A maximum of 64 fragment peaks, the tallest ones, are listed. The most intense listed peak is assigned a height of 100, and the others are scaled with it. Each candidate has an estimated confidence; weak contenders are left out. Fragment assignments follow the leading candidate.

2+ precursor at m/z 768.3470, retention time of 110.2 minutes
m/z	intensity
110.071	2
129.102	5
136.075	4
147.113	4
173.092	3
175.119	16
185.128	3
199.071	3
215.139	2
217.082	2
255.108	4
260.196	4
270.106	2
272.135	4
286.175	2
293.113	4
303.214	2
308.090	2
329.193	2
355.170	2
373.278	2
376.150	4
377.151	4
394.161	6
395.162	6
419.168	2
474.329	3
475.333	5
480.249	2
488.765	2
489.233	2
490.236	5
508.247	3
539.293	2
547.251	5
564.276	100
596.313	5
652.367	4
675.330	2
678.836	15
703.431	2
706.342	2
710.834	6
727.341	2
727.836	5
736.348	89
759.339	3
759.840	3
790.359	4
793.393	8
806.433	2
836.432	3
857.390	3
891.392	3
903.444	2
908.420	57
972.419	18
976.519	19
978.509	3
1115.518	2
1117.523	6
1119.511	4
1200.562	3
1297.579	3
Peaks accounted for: y1 175.119; y4 564.276; y10 1117.523; y12^2 710.834; b2 272.135; b3 419.168; b8 857.390; b9 972.419; y4-NH3 547.251; y11-CH4SO 1200.562; y12-CH4SO^2 678.836; b2-NH3 255.108; b3-CH4SO 355.170; b8-CH4SO 793.393; b9-CH4SO 908.420; b12-CH4SO 1297.579; prec-CH4SO^2 736.348; prec-H2O^2 759.339; prec-NH3^2 759.840; internal DPY 376.150; internal LDPY 489.233; Y immonium 136.075
Sequences that fit:
  DRM[Oxidation]PGNGLDPYER (confidence 99%)
Intensity explained: 71%
Bonds covered: 6 of 12
Protein's organism: Danio rerio
Order taken from the database: P4-L8, P10-E12

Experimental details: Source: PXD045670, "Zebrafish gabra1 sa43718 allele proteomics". The sample was sourced from Danio rerio. The sample: material: whole brain homogenate. Digestion protease: trypsin. Instrument for these spectra: Q Exactive.